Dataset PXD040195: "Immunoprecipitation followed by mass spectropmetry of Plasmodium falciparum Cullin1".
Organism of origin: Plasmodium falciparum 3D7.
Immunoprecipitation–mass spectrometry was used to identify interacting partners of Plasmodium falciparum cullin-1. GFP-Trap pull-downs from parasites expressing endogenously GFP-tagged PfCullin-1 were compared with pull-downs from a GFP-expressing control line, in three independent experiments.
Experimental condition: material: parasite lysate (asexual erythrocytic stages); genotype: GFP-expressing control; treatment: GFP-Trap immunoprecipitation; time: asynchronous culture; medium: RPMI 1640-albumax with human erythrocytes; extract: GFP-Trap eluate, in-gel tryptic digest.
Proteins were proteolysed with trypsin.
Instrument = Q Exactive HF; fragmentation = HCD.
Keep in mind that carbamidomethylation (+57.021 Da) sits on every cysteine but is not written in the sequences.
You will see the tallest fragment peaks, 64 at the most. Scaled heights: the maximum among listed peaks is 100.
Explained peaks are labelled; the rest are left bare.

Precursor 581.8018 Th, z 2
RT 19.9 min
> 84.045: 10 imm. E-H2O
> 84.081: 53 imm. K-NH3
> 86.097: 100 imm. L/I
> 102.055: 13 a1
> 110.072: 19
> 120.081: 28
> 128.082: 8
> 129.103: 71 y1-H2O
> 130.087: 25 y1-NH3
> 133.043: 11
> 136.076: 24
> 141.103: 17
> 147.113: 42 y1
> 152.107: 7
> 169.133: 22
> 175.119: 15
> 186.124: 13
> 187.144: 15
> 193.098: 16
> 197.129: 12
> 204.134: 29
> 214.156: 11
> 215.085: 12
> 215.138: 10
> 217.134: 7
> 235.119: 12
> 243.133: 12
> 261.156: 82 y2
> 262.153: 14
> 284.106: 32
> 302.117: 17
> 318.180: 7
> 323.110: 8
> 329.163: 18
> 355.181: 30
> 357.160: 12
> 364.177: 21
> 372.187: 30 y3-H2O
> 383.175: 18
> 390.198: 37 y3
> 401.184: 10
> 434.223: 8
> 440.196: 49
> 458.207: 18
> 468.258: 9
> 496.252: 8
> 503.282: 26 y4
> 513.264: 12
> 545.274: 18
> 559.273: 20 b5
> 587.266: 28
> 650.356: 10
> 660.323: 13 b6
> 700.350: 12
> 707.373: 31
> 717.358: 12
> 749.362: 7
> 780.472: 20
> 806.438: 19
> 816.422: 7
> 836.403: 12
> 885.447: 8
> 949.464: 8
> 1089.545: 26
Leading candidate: EKVDSTIENK (likely, 80%); else TGGGLCILENK at M+1 (long shot, 20%)
More than one peptide fits the precursor and some of the fragments.